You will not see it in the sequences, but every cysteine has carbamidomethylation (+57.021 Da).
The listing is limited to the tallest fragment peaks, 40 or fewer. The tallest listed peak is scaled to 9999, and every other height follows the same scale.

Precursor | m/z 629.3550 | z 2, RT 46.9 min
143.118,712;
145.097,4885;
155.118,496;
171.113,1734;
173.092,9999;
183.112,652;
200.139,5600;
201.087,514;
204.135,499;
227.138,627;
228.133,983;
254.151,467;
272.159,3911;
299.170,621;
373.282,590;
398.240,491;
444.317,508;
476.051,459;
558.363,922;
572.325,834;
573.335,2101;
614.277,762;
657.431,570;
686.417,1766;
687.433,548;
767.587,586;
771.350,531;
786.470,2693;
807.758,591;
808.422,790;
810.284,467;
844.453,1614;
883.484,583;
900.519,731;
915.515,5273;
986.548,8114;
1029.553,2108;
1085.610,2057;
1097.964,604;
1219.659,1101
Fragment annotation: internal AV-28 = 143.118; a2 = 145.097; internal AV = 171.113; b2 = 173.092; internal AE = 201.087; b3-18 = 254.151; b3 = 272.159; internal NAI = 299.170; y3 = 373.282; internal VNAI = 398.240; y4 = 444.317; y5 = 558.363; y6 = 657.431; y7 = 786.470; y8 = 915.515; y9 = 986.548; y10 = 1085.610
Leading candidate: TAVAEEVNAILK, confident
Chemical formula: C55H96N14O19 | Error: -1.7 ppm | Bonds covered: 8 of 11 | Observed mass: 1256.695 Da | Stretches of unproven order: T1-A2, I10-K12

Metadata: Biological source: Homo sapiens. Method used for fragmentation: HCD.